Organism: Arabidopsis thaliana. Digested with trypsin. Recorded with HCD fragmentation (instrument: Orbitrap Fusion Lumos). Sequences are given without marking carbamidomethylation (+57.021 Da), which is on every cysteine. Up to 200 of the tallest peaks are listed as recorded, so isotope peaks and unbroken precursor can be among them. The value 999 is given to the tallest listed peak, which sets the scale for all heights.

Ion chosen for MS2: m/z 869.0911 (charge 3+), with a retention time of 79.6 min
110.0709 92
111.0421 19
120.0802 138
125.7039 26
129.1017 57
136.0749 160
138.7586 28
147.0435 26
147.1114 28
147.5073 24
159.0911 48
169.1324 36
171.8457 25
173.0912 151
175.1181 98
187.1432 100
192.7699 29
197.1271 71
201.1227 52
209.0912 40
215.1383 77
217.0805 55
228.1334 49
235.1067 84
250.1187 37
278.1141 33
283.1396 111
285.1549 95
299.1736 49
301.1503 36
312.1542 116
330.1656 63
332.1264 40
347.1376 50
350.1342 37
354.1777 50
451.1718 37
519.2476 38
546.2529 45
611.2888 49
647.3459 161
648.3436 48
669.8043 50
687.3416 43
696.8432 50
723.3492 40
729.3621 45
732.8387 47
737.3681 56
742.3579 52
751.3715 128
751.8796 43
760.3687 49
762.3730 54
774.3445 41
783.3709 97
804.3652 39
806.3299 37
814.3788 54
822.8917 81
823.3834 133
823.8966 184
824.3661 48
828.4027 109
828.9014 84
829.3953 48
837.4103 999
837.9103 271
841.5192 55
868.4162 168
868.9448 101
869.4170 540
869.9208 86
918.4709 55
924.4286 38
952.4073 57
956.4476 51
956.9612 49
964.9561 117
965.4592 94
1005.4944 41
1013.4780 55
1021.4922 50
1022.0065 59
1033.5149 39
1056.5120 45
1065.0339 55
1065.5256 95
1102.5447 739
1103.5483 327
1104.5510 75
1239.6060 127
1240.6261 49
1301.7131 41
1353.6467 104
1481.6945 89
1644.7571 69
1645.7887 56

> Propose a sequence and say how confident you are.
* ITDFSLGNIYQNHPSGVDSSNIAR, probability 99%

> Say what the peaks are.
175.1181	y1
647.3459	y6
762.3730	y7
918.4709	y9
1005.4944	y10
1102.5447	y11
1239.6060	y12
1353.6467	y13
1481.6945	y14
1644.7571	y15
822.8917	y15++
964.9561	y18++
1021.4922	y19++
215.1383	b2
330.1656	b3
732.8387	y14-NH3++
814.3788	y15-NH3++
956.4476	y18-NH3++
1056.5120	y20-NH3++
197.1271	b2-H2O
312.1542	b3-H2O
546.2529	b5-H2O
187.1432	a2
201.1227	int SL
217.0805	int TD
228.1334	int NI
235.1067	int FS
285.1549	int LGN
350.1342	int DFS
110.0709	immonium H
120.0802	immonium F
136.0749	immonium Y
648.3436	y6 13C
965.4592	y18++ 13C
1103.5483	y11 13C
1104.5510	y11 13C2

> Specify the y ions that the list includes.
y1, y6, y7, y9, y10, y11, y12, y13, y14, y15, y18 and y19.

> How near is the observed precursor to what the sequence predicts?
Calculation gives m/z 869.0929, hence an error of -2.1 ppm.

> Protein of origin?
Mediator of RNA polymerase II transcription subunit 12 (MED12, H3K2Y6), residues 1311 to 1334 (other genes whose proteins hold it: 4).